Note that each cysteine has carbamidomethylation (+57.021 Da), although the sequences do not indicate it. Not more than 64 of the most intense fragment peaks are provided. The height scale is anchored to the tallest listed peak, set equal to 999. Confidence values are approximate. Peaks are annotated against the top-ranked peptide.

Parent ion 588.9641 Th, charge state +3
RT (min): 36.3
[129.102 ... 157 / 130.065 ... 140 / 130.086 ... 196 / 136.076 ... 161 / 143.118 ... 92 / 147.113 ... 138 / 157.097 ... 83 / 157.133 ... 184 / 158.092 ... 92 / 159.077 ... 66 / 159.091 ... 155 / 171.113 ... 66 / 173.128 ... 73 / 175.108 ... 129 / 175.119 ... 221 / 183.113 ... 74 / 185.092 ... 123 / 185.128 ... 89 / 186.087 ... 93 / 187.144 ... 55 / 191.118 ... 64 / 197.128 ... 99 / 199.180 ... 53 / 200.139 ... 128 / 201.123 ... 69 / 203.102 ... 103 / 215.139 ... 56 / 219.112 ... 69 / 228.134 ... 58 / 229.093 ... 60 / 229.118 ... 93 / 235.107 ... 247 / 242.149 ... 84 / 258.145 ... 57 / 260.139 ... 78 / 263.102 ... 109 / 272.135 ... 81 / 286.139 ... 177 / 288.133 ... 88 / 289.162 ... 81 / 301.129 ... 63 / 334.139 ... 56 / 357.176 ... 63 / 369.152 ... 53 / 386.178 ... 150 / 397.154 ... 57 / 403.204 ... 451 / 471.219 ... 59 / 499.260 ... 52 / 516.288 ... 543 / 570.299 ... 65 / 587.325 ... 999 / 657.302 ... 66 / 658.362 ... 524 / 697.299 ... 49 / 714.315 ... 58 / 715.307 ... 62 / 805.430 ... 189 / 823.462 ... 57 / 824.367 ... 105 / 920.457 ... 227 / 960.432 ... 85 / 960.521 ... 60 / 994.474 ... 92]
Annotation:
175.119,y(1)
289.162,y(2)
403.204,y(3)
516.288,y(4)
587.325,y(5)
658.362,y(6)
805.430,y(7)
920.457,y(8)
203.102,b(2)
960.432,b(9)
158.092,y(1)-NH3
272.135,y(2)-NH3
386.178,y(3)-NH3
499.260,y(4)-NH3
570.299,y(5)-NH3
185.092,b(2)-H2O
286.139,b(3)-H2O
657.302,b(6)-H2O
714.315,b(7)-H2O
715.307,b(7)-NH3
175.108,a(2)
143.118,internal GI-CO
157.133,internal AL-CO
171.113,internal GI
185.128,internal AL
186.087,internal NA
191.118,internal FA-CO
200.139,internal LN-CO
201.123,internal ID-CO
219.112,internal FA
228.134,internal LN
229.093,internal NN
229.118,internal ID
235.107,internal DF-CO
242.149,internal AGI
260.139,internal TW-CO
263.102,internal DF
288.133,internal TW
301.129,internal WN
334.139,internal DFA
357.176,internal AGID
159.091,immonium W
Rank 1: TTTWNAGIDFAALNNR - 99%
Modifications: none
Chemical formula: C77H117N23O25
Explained intensity: 77%
Bonds covered: 9 of 15
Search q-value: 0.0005

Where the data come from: Peptides were produced with trypsin as the protease. Recorded with HCD fragmentation (instrument: Q Exactive).